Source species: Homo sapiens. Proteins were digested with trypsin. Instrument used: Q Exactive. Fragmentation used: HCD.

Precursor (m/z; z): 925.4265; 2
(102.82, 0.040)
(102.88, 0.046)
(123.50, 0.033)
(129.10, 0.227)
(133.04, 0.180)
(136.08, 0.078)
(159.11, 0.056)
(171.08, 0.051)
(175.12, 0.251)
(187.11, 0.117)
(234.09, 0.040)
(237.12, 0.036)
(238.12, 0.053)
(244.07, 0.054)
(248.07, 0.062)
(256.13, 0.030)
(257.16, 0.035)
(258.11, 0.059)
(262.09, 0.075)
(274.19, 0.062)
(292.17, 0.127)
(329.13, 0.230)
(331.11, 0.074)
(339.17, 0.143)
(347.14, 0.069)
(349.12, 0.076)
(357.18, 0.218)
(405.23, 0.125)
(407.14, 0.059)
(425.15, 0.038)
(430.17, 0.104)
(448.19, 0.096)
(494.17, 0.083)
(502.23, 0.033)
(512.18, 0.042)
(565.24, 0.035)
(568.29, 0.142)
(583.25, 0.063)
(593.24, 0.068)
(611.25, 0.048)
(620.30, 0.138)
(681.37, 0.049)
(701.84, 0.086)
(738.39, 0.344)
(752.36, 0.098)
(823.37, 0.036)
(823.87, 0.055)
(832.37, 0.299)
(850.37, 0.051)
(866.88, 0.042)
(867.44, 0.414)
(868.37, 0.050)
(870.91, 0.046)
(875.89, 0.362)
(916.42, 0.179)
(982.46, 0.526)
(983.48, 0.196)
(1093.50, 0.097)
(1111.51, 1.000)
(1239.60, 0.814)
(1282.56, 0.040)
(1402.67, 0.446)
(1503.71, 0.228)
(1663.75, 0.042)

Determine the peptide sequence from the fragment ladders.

The precursor, m/z 925.4265 with charge state 2+, has neutral mass 1848.838 Da.

y ladder as read from the C-terminus, with water plus a proton (19.018) as the base:
y1 175.12: +156.10 = R
y2 274.19: +99.07 = V
y3 405.23: +131.04 = M
y4 568.29: +163.06 = Y
y5 681.37: +113.08 = L/I
y6 738.39: +57.02 = G
y7 867.44: +129.05 = E
y8 982.46: +115.02 = D
y9 1111.51: +129.05 = E
y10 1239.60: +128.09 = K
y11 1402.67: +163.07 = Y
y12 1503.71: +101.04 = T
y13 1663.75: +160.04 = C(+57.02)
Remaining mass between the last y ion and MH+: 186.10 = a gap that fits W, or S + V (order open)

b series read N-terminus first; origin at a proton (1.007):
b2 187.11: +186.10 = a gap that fits S + V (order open)
b3 347.14: +160.03 = C(+57.02)
b4 448.19: +101.05 = T
b5 611.25: +163.06 = Y
b 1282.56: +671.31 = a gap of unknown composition

From these steps alone: <186.10>C[+57.0215]TYKEDEGLYMVR. Mass does not tell L from I, so L stands for either.

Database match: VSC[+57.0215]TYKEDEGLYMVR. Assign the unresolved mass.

186.10 Da is VS, whose residues add up to 186.100.
Total: 1848.839 Da calculated, 1848.838 Da from the precursor.

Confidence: 0.99
Peaks accounted for: 133.04 (Imm-C(cam)), 136.08 (Imm-Y), 159.11 (a2), 175.12 (y1), 187.11 (b2), 234.09 (internal-C[+57.0215]T-CO), 244.07 (internal-C[+57.0215]T-H2O), 248.07 (internal-SC[+57.0215]), 257.16 (y2-NH3), 262.09 (internal-C[+57.0215]T), 274.19 (y2), 292.17 (internal-YK), 329.13 (b3-H2O), 331.11 (internal-SC[+57.0215]T-H2O), 347.14 (b3), 349.12 (internal-SC[+57.0215]T), 405.23 (y3), 407.14 (internal-C[+57.0215]TY-H2O), 425.15 (internal-C[+57.0215]TY), 430.17 (b4-H2O), 448.19 (b4), 512.18 (internal-SC[+57.0215]TY), 568.29 (y4), 583.25 (a5), 593.24 (b5-H2O), 611.25 (b5), 620.30 (y10++), 681.37 (y5), 701.84 (y11++), 738.39 (y6), 752.36 (y12++), 823.37 (y13-H2O++), 823.87 (y13-NH3++), 832.37 (y13++), 850.37 (b7-H2O), 866.88 (y14-H2O++), 867.44 (y7), 875.89 (y14++), 916.42 (precursor-H2O++), 982.46 (y8), 1093.50 (y9-H2O), 1111.51 (y9), 1239.60 (y10), 1282.56 (b11), 1402.67 (y11), 1503.71 (y12), 1663.75 (y13)